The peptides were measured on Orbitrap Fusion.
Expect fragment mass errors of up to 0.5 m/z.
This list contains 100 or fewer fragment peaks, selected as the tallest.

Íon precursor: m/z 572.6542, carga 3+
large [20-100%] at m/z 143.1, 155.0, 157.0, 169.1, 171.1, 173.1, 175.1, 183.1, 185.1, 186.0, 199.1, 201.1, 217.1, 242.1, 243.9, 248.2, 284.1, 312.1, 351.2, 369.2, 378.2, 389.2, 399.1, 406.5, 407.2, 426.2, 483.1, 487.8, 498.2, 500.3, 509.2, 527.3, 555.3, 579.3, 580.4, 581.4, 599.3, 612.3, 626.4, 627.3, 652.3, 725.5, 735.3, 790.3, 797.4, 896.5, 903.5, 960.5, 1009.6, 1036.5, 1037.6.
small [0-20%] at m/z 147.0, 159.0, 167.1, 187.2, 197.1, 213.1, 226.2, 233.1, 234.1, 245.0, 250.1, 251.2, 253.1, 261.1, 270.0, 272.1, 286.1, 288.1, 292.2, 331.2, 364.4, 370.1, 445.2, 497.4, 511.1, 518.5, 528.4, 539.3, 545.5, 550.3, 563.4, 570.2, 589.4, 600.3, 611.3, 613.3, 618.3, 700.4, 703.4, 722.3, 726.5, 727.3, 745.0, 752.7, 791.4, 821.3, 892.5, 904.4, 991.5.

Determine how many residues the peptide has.
16 residues.

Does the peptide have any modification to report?
Yes; a heavy SILAC label on K6 and a heavy SILAC label on R16.

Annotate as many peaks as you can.
143.1 a2; 167.1 y1-18; 171.1 b2; 185.1 y1; 272.1 y2; 284.1 b3; 369.2 y3; 389.2 b7^2; 527.3 y5; 528.4 y5 iso1; 626.4 y6; 627.3 y6 iso1; 725.5 y7; 726.5 y7 iso1; 892.5 b8; 991.5 b9; 1036.5 y10; 1037.6 y10 iso1

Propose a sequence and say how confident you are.
#1 AVLMEK(+8.01)PDVVVGTPSR(+10.01) - confident, 99%